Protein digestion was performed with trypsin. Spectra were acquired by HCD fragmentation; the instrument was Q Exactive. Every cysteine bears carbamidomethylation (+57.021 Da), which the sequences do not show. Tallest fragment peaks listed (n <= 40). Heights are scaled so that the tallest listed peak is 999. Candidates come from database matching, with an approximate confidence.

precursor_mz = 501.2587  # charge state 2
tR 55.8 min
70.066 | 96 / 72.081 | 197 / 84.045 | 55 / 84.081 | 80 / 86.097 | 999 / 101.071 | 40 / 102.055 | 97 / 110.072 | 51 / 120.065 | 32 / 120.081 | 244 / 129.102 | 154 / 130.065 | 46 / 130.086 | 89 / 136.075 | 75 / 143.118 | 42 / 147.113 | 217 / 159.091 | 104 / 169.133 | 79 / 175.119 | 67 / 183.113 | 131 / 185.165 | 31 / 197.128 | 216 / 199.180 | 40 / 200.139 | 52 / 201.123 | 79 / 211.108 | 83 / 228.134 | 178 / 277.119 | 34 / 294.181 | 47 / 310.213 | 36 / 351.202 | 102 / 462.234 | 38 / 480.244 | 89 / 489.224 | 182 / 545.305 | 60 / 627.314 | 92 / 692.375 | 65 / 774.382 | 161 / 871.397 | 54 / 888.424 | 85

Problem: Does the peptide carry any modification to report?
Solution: Modifications to report: none.

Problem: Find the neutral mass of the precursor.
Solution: The m/z less the proton mass (1.00728), all multiplied by 2, is 1000.503 Da.

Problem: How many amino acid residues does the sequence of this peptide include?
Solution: 8 residues.

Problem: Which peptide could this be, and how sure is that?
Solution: LNFFEGFK (99%)

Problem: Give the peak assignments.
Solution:
- Imm-L/I, 86.097
- Imm-F, 120.081
- y1, 147.113
- b2, 228.134
- y6, 774.382
- y1-H2O, 129.102
- y3, 351.202
- Imm-E, 102.055
- y5, 627.314
- y4, 480.244
- y1-NH3, 130.086
- y7, 888.424
- b2-NH3, 211.108
- Imm-K-NH3, 84.081
- Imm-E-H2O, 84.045
- y7-NH3, 871.397
- a2, 200.139
- y2, 294.181
- y4-H2O, 462.234
- internal-FE, 277.119

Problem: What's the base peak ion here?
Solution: At m/z 86.097: Imm-L/I, corresponding to the immonium ion of leucine or isoleucine.

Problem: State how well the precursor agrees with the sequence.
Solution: Expected m/z 501.2582; deviation +1.0 ppm.

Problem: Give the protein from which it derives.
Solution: Triple functional domain protein (PSYICH_LOCUS172, A0A9P0G7D9), residues 464 to 471.